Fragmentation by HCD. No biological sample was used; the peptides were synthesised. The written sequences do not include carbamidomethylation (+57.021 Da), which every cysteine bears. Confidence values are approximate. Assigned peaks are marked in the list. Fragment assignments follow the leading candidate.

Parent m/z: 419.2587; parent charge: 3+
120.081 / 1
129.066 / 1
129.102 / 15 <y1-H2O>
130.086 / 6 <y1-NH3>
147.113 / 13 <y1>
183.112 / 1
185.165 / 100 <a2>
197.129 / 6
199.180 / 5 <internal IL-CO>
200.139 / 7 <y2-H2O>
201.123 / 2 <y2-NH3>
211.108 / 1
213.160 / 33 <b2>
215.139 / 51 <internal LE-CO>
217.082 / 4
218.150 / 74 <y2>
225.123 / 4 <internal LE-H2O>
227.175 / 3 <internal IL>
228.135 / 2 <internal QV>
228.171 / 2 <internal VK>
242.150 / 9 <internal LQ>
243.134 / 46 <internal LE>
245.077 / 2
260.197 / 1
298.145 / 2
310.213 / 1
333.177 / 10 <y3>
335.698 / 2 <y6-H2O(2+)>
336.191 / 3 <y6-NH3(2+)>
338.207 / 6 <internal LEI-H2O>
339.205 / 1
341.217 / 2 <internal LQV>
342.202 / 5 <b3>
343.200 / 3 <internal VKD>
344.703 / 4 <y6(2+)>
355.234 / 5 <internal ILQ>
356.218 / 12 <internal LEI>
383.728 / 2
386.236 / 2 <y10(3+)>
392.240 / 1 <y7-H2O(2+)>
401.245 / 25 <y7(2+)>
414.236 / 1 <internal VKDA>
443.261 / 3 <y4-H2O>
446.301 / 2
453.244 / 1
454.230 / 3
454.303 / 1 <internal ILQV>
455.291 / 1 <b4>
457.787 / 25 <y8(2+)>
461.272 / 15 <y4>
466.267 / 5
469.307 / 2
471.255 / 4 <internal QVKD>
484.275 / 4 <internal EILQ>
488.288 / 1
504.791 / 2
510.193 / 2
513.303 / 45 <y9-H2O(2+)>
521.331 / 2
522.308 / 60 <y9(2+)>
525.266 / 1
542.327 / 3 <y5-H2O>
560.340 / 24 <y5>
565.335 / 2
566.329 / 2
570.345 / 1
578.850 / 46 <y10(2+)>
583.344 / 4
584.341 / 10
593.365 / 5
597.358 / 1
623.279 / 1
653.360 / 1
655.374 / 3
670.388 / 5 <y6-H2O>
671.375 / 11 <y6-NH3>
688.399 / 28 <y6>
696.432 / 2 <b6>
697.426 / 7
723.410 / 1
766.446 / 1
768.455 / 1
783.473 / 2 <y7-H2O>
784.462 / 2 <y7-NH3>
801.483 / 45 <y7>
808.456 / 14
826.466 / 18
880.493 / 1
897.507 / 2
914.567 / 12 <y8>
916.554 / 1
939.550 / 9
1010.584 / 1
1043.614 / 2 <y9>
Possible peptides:
1. VLEILQVKDAK (near certain)
Modifications: none; Elemental formula: C57H102N14O17; Monoisotopic mass: 1254.7547 Da; Explained intensity: 86%; Cleavages seen: 10 of 10; Measured neutral mass: 1254.754 Da; Residues the ladder does not order: none